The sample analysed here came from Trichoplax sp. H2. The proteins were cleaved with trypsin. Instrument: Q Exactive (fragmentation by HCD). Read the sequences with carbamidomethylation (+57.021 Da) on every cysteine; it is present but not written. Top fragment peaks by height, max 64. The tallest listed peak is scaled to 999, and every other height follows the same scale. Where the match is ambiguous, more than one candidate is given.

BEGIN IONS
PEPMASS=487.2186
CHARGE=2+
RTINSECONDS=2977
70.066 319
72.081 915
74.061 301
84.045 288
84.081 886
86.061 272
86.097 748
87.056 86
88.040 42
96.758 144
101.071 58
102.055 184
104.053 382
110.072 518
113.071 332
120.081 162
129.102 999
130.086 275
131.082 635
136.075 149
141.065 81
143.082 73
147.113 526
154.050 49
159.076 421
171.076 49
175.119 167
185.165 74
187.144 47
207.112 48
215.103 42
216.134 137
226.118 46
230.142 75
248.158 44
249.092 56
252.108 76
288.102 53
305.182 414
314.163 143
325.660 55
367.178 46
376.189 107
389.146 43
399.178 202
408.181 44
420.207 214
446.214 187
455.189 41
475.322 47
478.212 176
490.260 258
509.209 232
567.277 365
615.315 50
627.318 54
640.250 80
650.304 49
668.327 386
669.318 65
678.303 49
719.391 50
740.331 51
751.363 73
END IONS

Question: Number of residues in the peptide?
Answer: 9 residues.

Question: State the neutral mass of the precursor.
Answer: 972.423 Da. Working: subtract the proton mass 1.00728 from the m/z, then multiply by 2.

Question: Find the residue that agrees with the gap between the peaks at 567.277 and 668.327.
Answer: Gap of 101.050 observed, consistent with residue mass 101.048 for threonine (T).

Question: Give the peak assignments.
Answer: 147.113 y1 | 248.158 y2 | 305.182 y3 | 420.207 y4 | 567.277 y5 | 668.327 y6 | 408.181 y7^2+ | 159.076 b2 | 129.102 y1-18 | 130.086 y1-17 | 650.304 y6-18 | 325.660 y6-18^2+ | 751.363 y7-64 | 399.178 y7-18^2+ | 141.065 b2-18 | 288.102 b3-18 | 389.146 b4-18 | 131.082 a2 | 478.212 precursor-18^2+ | 74.061 immonium T | 84.081 immonium K-17 | 88.040 immonium D | 104.053 immonium M | 120.081 immonium F

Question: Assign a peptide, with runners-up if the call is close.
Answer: GTM[+15.9949]TFDGTK
Match probability: 99%

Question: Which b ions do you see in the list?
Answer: b2.

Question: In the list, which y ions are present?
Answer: y1, y2, y3, y4, y5, y6 and y7.